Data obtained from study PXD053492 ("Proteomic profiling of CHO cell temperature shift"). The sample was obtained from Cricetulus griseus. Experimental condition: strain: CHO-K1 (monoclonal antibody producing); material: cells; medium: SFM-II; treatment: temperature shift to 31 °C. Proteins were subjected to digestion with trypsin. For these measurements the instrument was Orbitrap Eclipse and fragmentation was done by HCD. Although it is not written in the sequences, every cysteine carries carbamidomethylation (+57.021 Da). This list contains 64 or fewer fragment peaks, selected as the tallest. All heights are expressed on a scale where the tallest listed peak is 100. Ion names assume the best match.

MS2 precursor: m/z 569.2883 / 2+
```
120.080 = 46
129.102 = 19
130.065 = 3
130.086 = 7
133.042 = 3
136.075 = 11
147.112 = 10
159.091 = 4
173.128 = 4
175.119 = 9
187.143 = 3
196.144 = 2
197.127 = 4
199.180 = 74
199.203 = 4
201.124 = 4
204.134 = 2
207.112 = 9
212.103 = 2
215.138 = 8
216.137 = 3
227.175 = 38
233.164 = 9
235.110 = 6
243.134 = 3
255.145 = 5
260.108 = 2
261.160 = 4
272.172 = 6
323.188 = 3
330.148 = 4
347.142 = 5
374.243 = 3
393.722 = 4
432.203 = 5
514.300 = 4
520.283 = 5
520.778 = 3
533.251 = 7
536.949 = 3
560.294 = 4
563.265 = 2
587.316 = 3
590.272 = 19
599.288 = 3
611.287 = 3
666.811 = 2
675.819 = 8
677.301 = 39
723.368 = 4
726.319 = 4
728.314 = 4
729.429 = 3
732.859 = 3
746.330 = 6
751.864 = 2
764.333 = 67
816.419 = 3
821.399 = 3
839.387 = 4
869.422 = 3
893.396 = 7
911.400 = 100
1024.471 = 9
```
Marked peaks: 175.119 = y1; 272.172 = y2; 432.203 = y3; 533.251 = y4; 590.272 = y5; 677.301 = y6; 764.333 = y7; 911.400 = y8; 1024.471 = y9; 227.175 = b2; 374.243 = b3; 255.145 = y2-NH3; 330.148 = y6-H2O^2; 746.330 = y7-H2O; 893.396 = y8-H2O; 587.316 = b6-H2O; 199.180 = a2; 233.164 = int LF-CO; 261.160 = int LF; 120.080 = F immonium; 133.042 = C(cam) immonium
Proposed peptides:
#1 LLFSSGTCPR: almost certain, 99%
Calculated mass: 1136.5648 Da
Precursor error: -2.4 ppm
Matched intensity: 71%
Bonds covered: 9 of 9
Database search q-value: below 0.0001
From protein: tRNA pseudouridine synthase Pus10 (Pus10, A0A061IIR2)
Position in protein: 14-23
Order not shown by the fragments: none